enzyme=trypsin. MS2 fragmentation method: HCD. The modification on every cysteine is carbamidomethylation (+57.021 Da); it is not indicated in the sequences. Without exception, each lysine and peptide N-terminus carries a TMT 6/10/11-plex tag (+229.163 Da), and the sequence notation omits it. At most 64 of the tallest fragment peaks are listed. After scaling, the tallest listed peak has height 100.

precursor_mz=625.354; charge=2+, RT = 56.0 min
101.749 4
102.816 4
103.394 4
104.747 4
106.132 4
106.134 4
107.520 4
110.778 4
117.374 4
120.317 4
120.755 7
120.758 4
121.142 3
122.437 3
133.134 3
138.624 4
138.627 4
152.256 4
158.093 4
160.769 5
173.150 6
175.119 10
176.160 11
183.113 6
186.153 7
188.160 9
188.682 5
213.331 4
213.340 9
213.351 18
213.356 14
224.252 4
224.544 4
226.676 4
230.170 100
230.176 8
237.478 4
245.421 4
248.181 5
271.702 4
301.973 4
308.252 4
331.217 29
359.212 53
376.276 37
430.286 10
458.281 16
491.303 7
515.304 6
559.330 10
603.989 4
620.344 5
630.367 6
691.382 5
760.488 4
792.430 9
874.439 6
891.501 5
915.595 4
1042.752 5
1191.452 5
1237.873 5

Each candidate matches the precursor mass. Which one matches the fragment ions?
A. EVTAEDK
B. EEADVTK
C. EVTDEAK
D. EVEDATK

Best fit: A

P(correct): 99%
Labelled peaks:
230.170: cleaved tag
331.217: a1
359.212: b1
376.276: y1
430.286: a2
458.281: b2
491.303: y2
559.330: b3
620.344: y3
630.367: b4
691.382: y4
792.430: y5
874.439: b6
891.501: y6